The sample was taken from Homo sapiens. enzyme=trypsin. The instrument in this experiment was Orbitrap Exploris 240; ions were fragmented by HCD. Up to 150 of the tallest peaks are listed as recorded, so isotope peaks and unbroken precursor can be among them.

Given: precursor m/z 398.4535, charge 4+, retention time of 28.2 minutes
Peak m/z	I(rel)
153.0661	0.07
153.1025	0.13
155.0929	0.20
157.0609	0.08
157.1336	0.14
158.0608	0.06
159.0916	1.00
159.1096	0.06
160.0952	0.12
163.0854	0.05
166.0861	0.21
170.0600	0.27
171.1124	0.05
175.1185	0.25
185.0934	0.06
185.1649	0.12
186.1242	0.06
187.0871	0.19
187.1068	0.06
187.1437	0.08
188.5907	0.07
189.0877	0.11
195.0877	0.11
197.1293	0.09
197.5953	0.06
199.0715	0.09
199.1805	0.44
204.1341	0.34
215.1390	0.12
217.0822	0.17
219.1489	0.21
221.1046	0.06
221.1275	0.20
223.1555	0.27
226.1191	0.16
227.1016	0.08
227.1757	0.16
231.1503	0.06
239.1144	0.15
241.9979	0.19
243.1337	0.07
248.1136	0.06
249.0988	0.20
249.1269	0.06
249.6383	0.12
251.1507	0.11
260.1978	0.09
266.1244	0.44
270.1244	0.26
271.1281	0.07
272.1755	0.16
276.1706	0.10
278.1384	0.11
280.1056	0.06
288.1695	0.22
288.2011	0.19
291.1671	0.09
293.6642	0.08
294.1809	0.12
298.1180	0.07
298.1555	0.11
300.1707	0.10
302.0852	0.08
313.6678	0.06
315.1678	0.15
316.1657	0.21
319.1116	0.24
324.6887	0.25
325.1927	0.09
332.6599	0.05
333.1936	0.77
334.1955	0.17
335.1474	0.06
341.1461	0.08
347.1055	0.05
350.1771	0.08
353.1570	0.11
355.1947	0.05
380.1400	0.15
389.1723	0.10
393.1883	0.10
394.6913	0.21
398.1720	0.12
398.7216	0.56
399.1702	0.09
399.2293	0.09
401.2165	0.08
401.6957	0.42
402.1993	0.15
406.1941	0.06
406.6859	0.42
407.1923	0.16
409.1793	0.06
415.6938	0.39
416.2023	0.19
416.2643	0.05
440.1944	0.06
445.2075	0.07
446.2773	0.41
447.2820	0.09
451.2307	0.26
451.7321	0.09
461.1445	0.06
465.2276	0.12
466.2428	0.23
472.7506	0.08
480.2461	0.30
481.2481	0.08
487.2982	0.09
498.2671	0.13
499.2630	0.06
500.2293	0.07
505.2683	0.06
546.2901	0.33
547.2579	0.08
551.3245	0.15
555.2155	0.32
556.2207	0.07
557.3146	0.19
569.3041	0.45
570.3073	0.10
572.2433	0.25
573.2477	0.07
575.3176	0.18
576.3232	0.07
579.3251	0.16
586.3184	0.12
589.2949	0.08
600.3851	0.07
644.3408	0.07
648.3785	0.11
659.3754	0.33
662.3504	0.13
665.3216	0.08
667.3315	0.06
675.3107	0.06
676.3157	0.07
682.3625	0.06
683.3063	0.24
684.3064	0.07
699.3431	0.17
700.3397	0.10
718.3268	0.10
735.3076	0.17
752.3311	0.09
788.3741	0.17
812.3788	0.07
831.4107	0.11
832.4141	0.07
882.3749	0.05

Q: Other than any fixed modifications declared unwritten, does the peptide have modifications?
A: No, there is none to report.

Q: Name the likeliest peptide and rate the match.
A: HQSSDKFVSELWK
Confidence in the match: 0.99

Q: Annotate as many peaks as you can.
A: Imm-W at 159.0916; Imm-W isotope at 160.0952; b2-H2O at 248.1136; b2-NH3 at 249.0988; b2 at 266.1244; y2-NH3 at 316.1657; y2 at 333.1936; y2 isotope at 334.1955; b3-H2O at 335.1474; b3 at 353.1570; b7-H2O++ at 406.6859; b7++ at 415.6938; y3 at 446.2773; y3 isotope at 447.2820; b8++ at 465.2276; b9-NH3++ at 500.2293; b5 at 555.2155; b5 isotope at 556.2207; y4 at 575.3176; y4 isotope at 576.3232; y5-H2O at 644.3408; y5 at 662.3504; b6 at 683.3063; b6 isotope at 684.3064

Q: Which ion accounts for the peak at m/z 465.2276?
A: m/z 465.2276 is assigned as b8++, that is, the first 8 residues (HQSSDKFV), charge 2+.

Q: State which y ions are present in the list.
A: y2, y3, y4 and y5.